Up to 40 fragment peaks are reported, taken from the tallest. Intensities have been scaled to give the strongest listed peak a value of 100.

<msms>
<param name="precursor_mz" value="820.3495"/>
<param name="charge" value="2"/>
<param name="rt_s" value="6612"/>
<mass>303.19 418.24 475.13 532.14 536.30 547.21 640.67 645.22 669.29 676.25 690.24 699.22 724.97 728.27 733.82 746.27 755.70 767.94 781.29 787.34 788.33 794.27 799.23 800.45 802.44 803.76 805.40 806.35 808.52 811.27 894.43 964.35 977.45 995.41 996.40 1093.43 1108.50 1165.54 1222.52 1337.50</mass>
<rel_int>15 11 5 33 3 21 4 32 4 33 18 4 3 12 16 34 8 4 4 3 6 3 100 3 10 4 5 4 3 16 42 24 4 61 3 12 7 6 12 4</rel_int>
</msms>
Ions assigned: 799.23 is b8-H2O; 995.41 is y8; 894.43 is y7; 746.27 is b7; 676.25 is y5; 532.14 is b5; 645.22 is b6; 964.35 is b9; 547.21 is y4; 733.82 is y13²⁺; 811.27 is p-H2O²⁺; 303.19 is y2; 1093.43 is b10; 728.27 is b7-H2O; 1222.52 is y11 or b11; 418.24 is y3 or b3; 1108.50 is y9; 1165.54 is y10; 475.13 is b4; 805.40 is y6-H2O; 669.29 is y12²⁺; 977.45 is y8-H2O; 724.97 is y13-H2O²⁺; 996.40 is y8 iso1
ID: (+42.01)-MEDGGLTAFEEDQR
Estimated probability: 0.99
Chemical formula: C67H102N18O28S
Calculated monoisotopic mass: 1638.6832 Da
Explained intensity: 86%
Backbone bonds with an ion: 9 of 13
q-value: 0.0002
Neutral mass: 1638.684 Da

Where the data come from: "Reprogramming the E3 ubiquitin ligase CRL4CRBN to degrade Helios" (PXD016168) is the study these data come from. The sample material stems from Homo sapiens. Recorded for this sample: run type: fraction series; strain: Jurkat; material: cells; health: T-cell acute lymphoblastic leukemia cell line; time: 4 hours; tmt channels: vehicle (DMSO) x3, ALV1 1 µM, ALV2 1 µM; fraction: 1. Digestion enzyme: trypsin. Recorded with CID fragmentation (instrument: Orbitrap Fusion Lumos). Fragments were measured at unit resolution, so match them within 0.5 m/z.